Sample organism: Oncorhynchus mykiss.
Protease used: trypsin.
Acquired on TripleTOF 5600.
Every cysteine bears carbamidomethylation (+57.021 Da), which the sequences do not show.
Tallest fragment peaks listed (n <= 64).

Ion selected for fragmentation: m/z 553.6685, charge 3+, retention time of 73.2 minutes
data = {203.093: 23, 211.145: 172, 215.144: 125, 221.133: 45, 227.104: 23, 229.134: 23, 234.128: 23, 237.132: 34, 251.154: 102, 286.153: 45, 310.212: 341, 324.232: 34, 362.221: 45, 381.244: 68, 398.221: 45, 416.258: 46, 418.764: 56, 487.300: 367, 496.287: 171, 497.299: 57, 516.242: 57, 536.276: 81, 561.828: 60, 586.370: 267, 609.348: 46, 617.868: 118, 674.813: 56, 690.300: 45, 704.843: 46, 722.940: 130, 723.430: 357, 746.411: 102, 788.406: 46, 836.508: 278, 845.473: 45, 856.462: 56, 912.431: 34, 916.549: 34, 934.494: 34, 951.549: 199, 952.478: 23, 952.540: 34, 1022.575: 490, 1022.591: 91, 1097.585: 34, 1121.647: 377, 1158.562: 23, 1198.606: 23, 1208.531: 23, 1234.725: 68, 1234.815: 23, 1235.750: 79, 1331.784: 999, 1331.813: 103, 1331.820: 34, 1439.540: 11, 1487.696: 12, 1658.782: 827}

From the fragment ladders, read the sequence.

Charge 3+ and m/z 553.6685 put the neutral mass of the precursor at 1657.984 Da.

y fragments, read from the C-terminus, starting with one water and one proton (19.018):
y ion 416.258: +397.240 = unidentified residues
y ion 487.300: +71.042 = A
y ion 586.370: +99.070 = V
y ion 723.430: +137.060 = H
y ion 836.508: +113.078 = L/I
y ion 951.549: +115.041 = D
y ion 1022.575: +71.026 = A
y ion 1121.647: +99.072 = V
y ion 1234.725: +113.078 = L/I
y ion 1331.784: +97.059 = P
Step from the final y ion to the whole peptide (MH+): 327.21 = unidentified residues

The steps fix {327.21}PLVADLHVA{397.240}, where a mass stands for residues that they leave open. Leu and Ile weigh the same, so both are written L.

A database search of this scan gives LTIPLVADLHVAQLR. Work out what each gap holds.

327.21 = LTI (calculated 327.216)
397.240 = QLR (calculated 397.244)
Its calculated mass is 1657.988 Da, and the precursor gives 1657.984.

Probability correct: 99%
Peaks accounted for: y12 1331.784; y9 1022.575; y10 1121.647; y4 487.300; y6 723.430; b3-H2O 310.212; y7 836.508; y5 586.370; y8 951.549; internal-IP 211.145; y13^2 722.940; y11^2 617.868; y11 1234.725; y7^2 418.764; y3 416.258; y11-NH3^2 609.348; y6^2 362.221; internal-IPL 324.232